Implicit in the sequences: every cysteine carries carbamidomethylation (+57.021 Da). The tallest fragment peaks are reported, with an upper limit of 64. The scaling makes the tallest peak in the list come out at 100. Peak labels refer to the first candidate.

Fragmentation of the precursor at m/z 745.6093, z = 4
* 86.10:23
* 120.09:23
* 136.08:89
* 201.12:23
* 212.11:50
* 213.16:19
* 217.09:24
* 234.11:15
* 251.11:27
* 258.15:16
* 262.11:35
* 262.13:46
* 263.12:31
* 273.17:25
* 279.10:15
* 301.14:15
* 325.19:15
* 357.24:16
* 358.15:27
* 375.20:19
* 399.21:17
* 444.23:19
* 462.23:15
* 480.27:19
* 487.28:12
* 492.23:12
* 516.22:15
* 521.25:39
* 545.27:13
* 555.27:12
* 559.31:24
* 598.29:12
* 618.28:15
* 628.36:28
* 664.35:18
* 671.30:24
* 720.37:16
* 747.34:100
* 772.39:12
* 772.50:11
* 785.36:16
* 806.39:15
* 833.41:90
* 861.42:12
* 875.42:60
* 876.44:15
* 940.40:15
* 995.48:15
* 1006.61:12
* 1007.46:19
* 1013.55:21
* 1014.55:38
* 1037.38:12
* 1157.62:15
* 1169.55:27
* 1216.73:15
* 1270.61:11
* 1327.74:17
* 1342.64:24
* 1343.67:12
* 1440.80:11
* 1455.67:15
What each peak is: 521.25 -> y4; 747.34 -> y6 +PE; 1169.55 -> y9 +YMK; 1270.61 -> y10 +T; 833.41 -> y14^2+; 375.20 -> b3 +FNI
Best match: FNIIASLYDYNPNLATYMKPEMWGK
Reliability: 90%
Molecular formula: C139H203N31O38S2 | Precursor error: -8.9 ppm | Explained intensity: 19% | Cleavages seen: 6 of 24 | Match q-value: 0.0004 | Precursor neutral mass: 2978.408 Da | Residues whose order the peaks leave open: F1-I3, I4-N11, P12-A15, Y17-K19, P20-E21, M22-K25

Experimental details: Sample origin: Homo sapiens. Experimental condition: strain: 201B7 induced pluripotent stem cell line (passage 32); material: cell lysate tryptic digest. Enzyme: trypsin. The mass spectrometer used for acquisition was TripleTOF 5600.